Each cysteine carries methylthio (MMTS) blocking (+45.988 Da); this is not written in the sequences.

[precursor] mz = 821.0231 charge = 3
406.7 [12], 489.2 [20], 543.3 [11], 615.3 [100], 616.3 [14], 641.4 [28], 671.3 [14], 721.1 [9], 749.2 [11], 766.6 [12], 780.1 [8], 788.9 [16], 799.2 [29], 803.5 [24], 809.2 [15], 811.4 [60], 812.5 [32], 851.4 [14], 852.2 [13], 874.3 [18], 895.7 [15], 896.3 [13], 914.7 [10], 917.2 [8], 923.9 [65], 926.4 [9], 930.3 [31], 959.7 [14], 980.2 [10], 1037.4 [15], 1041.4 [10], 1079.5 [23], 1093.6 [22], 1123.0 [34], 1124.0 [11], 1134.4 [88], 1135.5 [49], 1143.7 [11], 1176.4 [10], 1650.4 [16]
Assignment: ATNQQQGAMDMDEDDPVPEITR - 0.90
Mods: none | Theoretical neutral mass: 2460.0533 Da | Cleavages seen: 12 of 21
Ion assignments:
y5 615.3
b17^2 923.9
y7 811.4
y7+i 812.5
b9 930.3
b8 799.2
b20^2 1093.6
b16^2 874.3
b15 1650.4
y16^2 895.7
b19^2 1037.4
y5+i 616.3
y17^2 959.7
b6 671.3
y13^2 766.6
b5 543.3
b11 1176.4
y9 1041.4
y8 926.4

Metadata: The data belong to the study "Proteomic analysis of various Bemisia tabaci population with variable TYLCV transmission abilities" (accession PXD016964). The sample is from Bemisia tabaci. For digestion, trypsin was used. What were the spectra measured on? LTQ Orbitrap Velos. Fragments were measured at unit resolution, so match them within 0.5 m/z.